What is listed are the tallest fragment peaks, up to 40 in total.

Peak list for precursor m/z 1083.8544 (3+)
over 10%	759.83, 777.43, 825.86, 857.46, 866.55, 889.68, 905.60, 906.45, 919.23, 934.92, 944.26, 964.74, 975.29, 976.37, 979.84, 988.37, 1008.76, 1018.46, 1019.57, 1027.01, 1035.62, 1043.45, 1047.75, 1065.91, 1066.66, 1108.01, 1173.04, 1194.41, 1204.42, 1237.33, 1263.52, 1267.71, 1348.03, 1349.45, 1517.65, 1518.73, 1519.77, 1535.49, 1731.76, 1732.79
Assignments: 759.83 (y14^2), 1518.73 (y14), 1535.49 (b13), 906.45 (y8), 1731.76 (b15), 1008.76 (y27^3), 866.55 (b15^2), 1519.77 (y14 M+1), 1237.33 (b22^2), 777.43 (y7), 1173.04 (b21^2), 1263.52 (y11), 1732.79 (b15 M+1), 1194.41 (y22^2), 1349.45 (b12), 857.46 (b15-H2O^2), 1517.65 (b13-H2O)
Possible sequences:
* LIDYGYHAPTMSWPVPGTLMIEPTESESK: strong, 90%
Modifications: none; Formula: C147H221N33O46S2; Calculated mass: 3248.5410 Da; Precursor mass error: +0.1 ppm; Intensity explained: 51%; Backbone bonds with an ion: 8 of 28; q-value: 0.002; Precursor neutral mass: 3248.541 Da; Residues whose order the peaks leave open: D3-H7, A8-S12, P14-V15, P16-T18, L19-I21, P23-K29

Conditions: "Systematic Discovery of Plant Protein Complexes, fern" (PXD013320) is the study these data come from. The origin of the sample is Ceratopteris richardii. Sample conditions: run type: fraction series; material: frond extract; extract: native extract, size exclusion chromatography. Proteins were digested with trypsin. Acquired on Orbitrap Fusion. Low-resolution MS/MS; allow 0.5 m/z on fragment masses.